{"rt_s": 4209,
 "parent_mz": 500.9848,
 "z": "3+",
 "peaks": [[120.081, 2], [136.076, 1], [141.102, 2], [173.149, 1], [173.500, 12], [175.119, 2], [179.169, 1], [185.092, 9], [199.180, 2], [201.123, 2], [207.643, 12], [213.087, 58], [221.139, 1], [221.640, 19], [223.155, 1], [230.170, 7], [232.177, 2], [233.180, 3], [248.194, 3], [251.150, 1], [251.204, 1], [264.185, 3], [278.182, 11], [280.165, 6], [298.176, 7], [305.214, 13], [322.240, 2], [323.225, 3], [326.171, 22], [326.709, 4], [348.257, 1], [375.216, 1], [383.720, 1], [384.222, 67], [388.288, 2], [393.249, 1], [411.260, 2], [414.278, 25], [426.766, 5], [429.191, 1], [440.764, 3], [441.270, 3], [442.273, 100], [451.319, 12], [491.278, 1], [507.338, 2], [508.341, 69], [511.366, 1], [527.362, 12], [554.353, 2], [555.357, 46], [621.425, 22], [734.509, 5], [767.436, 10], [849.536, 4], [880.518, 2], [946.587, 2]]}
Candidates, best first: {"(+304.21)-HLPDLLGK(+304.21)": "99%"}
Modifications: a TMTpro tag on the N-terminus and a TMTpro tag on K8
Formula: C57[13C]14H119N13[15N]4O17
Theoretical neutral mass: 1499.9321 Da
Precursor error: +0.3 ppm
Share of listed intensity explained: 84%
Backbone bonds with an ion: 7 of 7
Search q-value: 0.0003
Order not shown by the fragments: none
What each peak is: 185.092 -> internal-PD-CO; 213.087 -> internal-PD; 221.640 -> b1 2+; 278.182 -> b2 2+; 305.214 -> cleaved tag; 326.171 -> internal-LPD; 326.709 -> b3 2+; 375.216 -> b4-H2O 2+; 384.222 -> b4 2+; 414.278 -> a1; 440.764 -> b5 2+; 441.270 -> b5 2+ isotope; 442.273 -> b1; 451.319 -> y1; 508.341 -> y2; 527.362 -> a2; 555.357 -> b2; 621.425 -> y3; 734.509 -> y4; 767.436 -> b4; 849.536 -> y5; 880.518 -> b5; 946.587 -> y6

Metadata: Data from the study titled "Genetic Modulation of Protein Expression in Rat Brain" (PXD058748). In terms of species, the sample is from Rattus norvegicus. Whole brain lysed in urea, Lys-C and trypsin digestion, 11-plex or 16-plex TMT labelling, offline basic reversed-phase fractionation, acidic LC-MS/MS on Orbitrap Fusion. Sample details: material: whole brain. Digest: trypsin. Peptides were fragmented with HCD and the spectra were recorded on Orbitrap Fusion.